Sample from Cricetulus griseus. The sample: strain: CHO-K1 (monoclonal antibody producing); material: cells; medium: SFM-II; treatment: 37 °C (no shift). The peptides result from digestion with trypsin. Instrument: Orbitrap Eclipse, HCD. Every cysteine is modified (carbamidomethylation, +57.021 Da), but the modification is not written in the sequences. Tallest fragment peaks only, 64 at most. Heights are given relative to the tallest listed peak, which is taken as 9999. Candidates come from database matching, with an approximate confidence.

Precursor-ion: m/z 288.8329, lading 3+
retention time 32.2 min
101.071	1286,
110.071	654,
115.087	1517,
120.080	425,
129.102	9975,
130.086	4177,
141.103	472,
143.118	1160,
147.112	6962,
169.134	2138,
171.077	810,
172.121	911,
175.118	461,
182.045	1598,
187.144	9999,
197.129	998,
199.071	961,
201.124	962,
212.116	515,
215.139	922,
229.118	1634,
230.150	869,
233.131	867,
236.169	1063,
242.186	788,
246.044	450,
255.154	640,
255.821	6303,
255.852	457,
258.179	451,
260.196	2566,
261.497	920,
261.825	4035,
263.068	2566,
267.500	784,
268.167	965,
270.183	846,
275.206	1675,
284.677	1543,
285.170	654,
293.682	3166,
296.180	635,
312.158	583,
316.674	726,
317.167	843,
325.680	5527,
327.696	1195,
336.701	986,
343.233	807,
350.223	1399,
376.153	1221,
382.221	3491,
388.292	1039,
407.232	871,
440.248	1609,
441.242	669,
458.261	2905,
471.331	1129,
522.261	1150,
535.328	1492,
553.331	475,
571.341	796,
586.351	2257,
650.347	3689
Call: TLDM(+15.99)IKK
Posterior probability: 0.85
Competing matches: TIKDM(+15.99)LK - 0.05
The fragments do not clearly separate these candidates.
Modifications: oxidation on M4; Precursor mass error: -2.0 ppm; Intensity explained: 56%; Bonds covered: 6 of 6; Stretches of unproven order: none
Marked peaks, taking the likeliest candidate: 129.102 = y1-H2O | 130.086 = y1-NH3 | 147.112 = y1 | 187.144 = a2 | 197.129 = b2-H2O | 215.139 = b2 | 236.169 = y4-CH4SO^2 | 258.179 = y2-NH3 | 267.500 = prec-CH4SO^3 | 268.167 = y4^2 | 275.206 = y2 | 293.682 = y5-CH4SO^2 | 312.158 = b3-H2O | 316.674 = y5-H2O^2 | 317.167 = y5-NH3^2 | 325.680 = y5^2 | 350.223 = y6-CH4SO^2 | 376.153 = internal LDM(+15.99) | 382.221 = y6^2 | 388.292 = y3 | 471.331 = y4-CH4SO | 535.328 = y4 | 586.351 = y5-CH4SO | 650.347 = y5